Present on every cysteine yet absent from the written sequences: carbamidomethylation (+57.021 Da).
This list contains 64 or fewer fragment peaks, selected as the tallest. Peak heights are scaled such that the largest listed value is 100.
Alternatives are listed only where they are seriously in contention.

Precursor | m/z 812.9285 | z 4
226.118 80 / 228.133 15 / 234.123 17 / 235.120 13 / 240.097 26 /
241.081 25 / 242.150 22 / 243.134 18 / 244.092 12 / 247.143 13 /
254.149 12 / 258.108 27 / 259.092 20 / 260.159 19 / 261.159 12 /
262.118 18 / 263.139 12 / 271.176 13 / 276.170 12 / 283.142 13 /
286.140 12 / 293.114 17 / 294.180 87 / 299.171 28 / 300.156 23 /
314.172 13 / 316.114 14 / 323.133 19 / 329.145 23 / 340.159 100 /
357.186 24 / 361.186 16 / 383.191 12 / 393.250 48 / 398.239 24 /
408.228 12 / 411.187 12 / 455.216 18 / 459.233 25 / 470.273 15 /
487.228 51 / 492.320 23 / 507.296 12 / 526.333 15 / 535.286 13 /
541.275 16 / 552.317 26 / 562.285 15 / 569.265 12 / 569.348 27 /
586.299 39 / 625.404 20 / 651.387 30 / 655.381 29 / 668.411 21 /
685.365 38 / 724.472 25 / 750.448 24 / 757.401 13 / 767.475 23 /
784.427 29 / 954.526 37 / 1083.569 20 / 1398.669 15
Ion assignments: 294.180 is y2 +FK | 393.250 is y3 +V | 492.320 is y4 +V | 655.381 is y5 +Y | 784.427 is y6 +E | 954.526 is y8 +GL | 1083.569 is y9 +E | 1398.669 is y12 +GEE | 357.186 is b3 +K[+43.0058]GQ | 470.273 is b4 +L | 569.348 is b5 +V | 668.411 is b6 +V | 767.475 is b7 +V | 340.159 is b3-NH3 | 552.317 is b5-NH3 | 276.170 is b5-H2O++ | 651.387 is b6-NH3 | 750.448 is b7-NH3 | 240.097 is int(AGE-H2O) | 258.108 is int(AGE) | 299.171 is int(GQL) | 300.156 is int(VAE) | 316.114 is int(GEE) | 329.145 is int(AEQ) | 361.186 is int(NFV) | 398.239 is int(GQLV) | 487.228 is int(PQNF) | 586.299 is int(PQNFV) | 685.365 is int(PQNFVV)
Shortlist:
1. K[+43.0058]GQLVVVPQNFVVAEQAGEEEGLEYVVFK [very low, 35%]

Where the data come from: The proteins had been digested by trypsin. The spectra were recorded with HCD fragmentation.